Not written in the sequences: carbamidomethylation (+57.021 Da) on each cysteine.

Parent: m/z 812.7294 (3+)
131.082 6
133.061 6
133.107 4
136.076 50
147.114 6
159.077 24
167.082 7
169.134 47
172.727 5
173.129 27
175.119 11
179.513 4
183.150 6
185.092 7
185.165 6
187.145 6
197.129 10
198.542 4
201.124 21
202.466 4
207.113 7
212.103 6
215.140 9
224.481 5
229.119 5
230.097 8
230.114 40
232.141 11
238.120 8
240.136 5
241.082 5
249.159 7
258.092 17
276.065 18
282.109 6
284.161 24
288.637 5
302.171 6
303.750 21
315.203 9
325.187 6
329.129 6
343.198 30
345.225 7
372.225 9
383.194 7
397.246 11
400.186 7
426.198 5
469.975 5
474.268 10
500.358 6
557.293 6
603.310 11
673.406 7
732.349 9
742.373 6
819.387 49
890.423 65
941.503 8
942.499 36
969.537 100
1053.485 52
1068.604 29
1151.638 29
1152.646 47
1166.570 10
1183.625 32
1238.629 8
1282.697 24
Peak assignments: 136.076: immonium Y | 173.129: a2 | 175.119: y1 | 201.124: b2 | 232.141: y2 | 284.161: b3-H2O | 302.171: b3 | 329.129: int(PCA) | 345.225: y3 | 397.246: b4-H2O | 400.186: int(GNLD) | 474.268: y4 | 603.310: y5 | 732.349: y6 | 819.387: y7 | 890.423: y8 | 942.499: b9 | 1053.485: y9 | 1166.570: y10
Match: TVTLQGNLDPCALYASEEEIGR
Confidence: 99%
Modified residues: only the fixed ones | Mass error: +1.0 ppm | Backbone bonds with an ion: 13 of 21 | From protein: Uroporphyrinogen decarboxylase (UROD, A0A3Q2I0X0) | Location: 390-411 | Species: Equus caballus | Residues whose order the peaks leave open: T1-V2, L4-D9, P10-A12
Another precursor seems to contribute: TGAIVDVPVGEELLGR (2+, m/z 812.95): 159.077: b2 | 230.114: b3 | 343.198: b4 | 557.293: b6 | 969.537: y9 | 1068.604: y10 | 1282.697: y12

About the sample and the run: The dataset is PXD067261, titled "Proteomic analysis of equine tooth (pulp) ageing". The sample comes from Equus caballus. The sample: material: dental pulp of cheek tooth; extract: guanidine hydrochloride extract. The enzyme used for digestion was trypsin. The experiment used Q Exactive HF as its mass spectrometer.